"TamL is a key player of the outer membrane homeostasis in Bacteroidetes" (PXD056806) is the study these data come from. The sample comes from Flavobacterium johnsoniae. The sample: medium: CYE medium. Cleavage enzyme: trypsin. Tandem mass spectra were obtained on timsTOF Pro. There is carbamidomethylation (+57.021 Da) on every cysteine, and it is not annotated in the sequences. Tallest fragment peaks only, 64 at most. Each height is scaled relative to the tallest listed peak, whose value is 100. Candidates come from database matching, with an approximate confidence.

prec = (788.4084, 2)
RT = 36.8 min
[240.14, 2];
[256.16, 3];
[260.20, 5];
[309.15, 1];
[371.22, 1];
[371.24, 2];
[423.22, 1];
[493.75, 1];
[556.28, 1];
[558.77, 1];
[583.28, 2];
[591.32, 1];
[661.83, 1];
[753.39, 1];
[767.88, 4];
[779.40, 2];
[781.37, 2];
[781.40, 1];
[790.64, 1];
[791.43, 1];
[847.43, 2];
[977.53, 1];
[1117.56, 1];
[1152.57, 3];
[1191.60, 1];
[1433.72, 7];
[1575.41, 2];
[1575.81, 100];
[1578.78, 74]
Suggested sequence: AAIESEKNAAMAELK - fairly high, 90%
Theoretical neutral mass: 1574.7974 Da; Matched intensity: 55%; Bond coverage: 7 of 14; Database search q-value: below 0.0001; Taxon: Flavobacterium johnsoniae
Peak assignments: 1575.81 (precursor+), 1433.72 (y13+), 260.20 (y2+), 256.16 (b3+), 779.40 (precursor-H2O++), 583.28 (b6-H2O+), 847.43 (y8+), 371.22 (y3-H2O+), 558.77 (b11++), 1191.60 (y11+), 591.32 (y5+)